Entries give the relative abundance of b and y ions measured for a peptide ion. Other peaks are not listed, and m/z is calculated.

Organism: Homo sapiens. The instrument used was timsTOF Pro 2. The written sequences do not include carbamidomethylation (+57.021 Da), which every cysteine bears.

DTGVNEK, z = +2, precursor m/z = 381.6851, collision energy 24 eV
[
276.155 <473> "y2"
373.172 <607> "b4"
390.198 <924> "y3"
489.267 <999> "y4"
546.288 <419> "y5"
647.336 <360> "y6"
]

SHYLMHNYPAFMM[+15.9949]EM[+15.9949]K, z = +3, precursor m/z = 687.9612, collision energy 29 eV
[
385.176 <733> "b6^2"
442.198 <431> "b7^2"
508.716 <539> "y8^2"
523.729 <747> "b8^2"
570.226 <338> "y4"
572.256 <575> "b9^2"
632.286 <560> "b5"
746.829 <489> "b12^2"
769.345 <999> "b6"
781.319 <79> "y12^2"
820.346 <424> "b13^2"
1016.425 <259> "y8"
1046.451 <992> "b8"
1143.504 <158> "b9"
]

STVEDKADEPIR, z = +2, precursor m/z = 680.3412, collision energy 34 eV
[
288.155 <898> "b3"
417.198 <796> "b4"
514.298 <576> "y4"
532.225 <999> "b5"
629.325 <610> "y5"
660.320 <356> "b6"
700.362 <745> "y6"
828.457 <762> "y7"
846.384 <203> "b8"
943.484 <779> "y8"
975.427 <186> "b9"
1072.527 <406> "y9"
1171.595 <728> "y10"
1185.563 <169> "b11"
]

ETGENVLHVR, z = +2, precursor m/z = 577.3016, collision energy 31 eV
[
411.246 <794> "y3"
524.330 <464> "y4"
623.399 <731> "y5"
737.442 <508> "y6"
743.357 <767> "b7"
866.484 <384> "y7"
923.506 <999> "y8"
]

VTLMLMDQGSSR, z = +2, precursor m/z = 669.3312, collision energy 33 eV
[
314.207 <359> "b3"
445.248 <437> "b4"
534.263 <250> "y5"
558.332 <258> "b5"
649.290 <328> "y6"
689.372 <78> "b6"
780.331 <539> "y7"
804.399 <421> "b7"
893.415 <999> "y8"
932.458 <359> "b8"
989.479 <593> "b9"
1024.455 <367> "y9"
1137.539 <164> "y10"
1238.587 <336> "y11"
]

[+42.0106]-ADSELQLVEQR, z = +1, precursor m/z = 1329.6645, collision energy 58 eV
[
303.178 <759> "y2"
316.114 <831> "b3"
432.220 <493> "y3"
531.289 <662> "y4"
644.373 <373> "y5"
686.299 <999> "b6"
772.431 <457> "y6"
885.515 <289> "y7"
898.452 <289> "b8"
1101.590 <770> "y9"
1155.553 <806> "b10"
]

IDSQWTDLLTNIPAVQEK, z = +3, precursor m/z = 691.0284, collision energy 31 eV
[
229.118 <412> "b2"
336.190 <162> "y6^2"
404.214 <278> "y3"
444.209 <106> "b4"
500.277 <245> "y9^2"
556.819 <314> "y10^2"
574.320 <240> "y5"
671.372 <999> "y6"
784.456 <102> "y7"
846.363 <102> "b7"
898.499 <282> "y8"
959.447 <328> "b8"
999.547 <51> "y9"
1072.531 <314> "b9"
1112.631 <310> "y10"
1173.579 <46> "b10"
1287.622 <60> "b11"
]

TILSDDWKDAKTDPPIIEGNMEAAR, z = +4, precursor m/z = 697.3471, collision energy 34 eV
[
215.139 <648> "b2"
328.223 <504> "b3"
415.255 <513> "b4"
446.236 <387> "y4"
577.276 <459> "y5"
645.309 <378> "b6"
649.332 <666> "y12^2"
691.319 <648> "y6"
748.341 <828> "y7"
793.888 <576> "b14^2"
831.388 <99> "b7"
877.383 <972> "y8"
898.957 <999> "b16^2"
955.499 <639> "b17^2"
959.483 <324> "b8"
978.496 <558> "y18^2"
990.467 <432> "y9"
1048.531 <333> "b19^2"
1105.552 <522> "b20^2"
]

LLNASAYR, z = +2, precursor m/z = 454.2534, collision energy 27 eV
[
338.182 <231> "y2"
341.218 <367> "b3"
409.219 <163> "y3"
412.255 <143> "b4"
496.251 <768> "y4"
567.289 <805> "y5"
570.325 <78> "b6"
681.331 <999> "y6"
733.388 <82> "b7"
794.416 <330> "y7"
]

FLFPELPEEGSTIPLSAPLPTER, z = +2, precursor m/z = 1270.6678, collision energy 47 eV
[
502.262 <999> "y4"
634.324 <594> "b5"
712.399 <594> "y6"
747.408 <333> "b6"
783.436 <405> "y7"
870.468 <767> "y8"
983.552 <391> "y9"
1080.605 <507> "y10"
1102.546 <622> "b9"
1193.689 <594> "y11"
1347.647 <478> "b12"
]

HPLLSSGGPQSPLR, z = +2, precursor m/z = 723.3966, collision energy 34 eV
[
235.119 <905> "b2"
697.399 <812> "y6"
846.447 <390> "b9"
985.506 <921> "y10"
1098.590 <999> "y11"
]

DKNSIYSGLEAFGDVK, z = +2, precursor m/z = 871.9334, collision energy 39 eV
[
246.181 <545> "y2"
358.172 <806> "b3"
418.230 <261> "y4"
445.204 <431> "b4"
558.288 <999> "b5"
565.298 <749> "y5"
636.335 <931> "y6"
721.352 <340> "b6"
765.378 <363> "y7"
808.384 <375> "b7"
865.405 <307> "b8"
878.462 <284> "y8"
935.483 <726> "y9"
978.489 <500> "b9"
1022.515 <818> "y10"
1107.532 <488> "b10"
1178.569 <624> "b11"
1185.579 <636> "y11"
1298.663 <500> "y12"
1325.637 <590> "b12"
1382.659 <409> "b13"
1385.695 <114> "y13"
1497.686 <613> "b14"
1499.738 <397> "y14"
]

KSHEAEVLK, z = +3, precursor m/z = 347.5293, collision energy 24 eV
[
241.622 <551> "b4^2"
260.197 <729> "y2"
341.661 <649> "b6^2"
353.193 <431> "b3"
359.265 <626> "y3"
413.227 <448> "y7^2"
447.738 <350> "b8^2"
456.743 <982> "y8^2"
482.236 <230> "b4"
488.308 <672> "y4"
553.273 <879> "b5"
559.345 <689> "y5"
682.315 <959> "b6"
688.388 <999> "y6"
781.384 <379> "b7"
]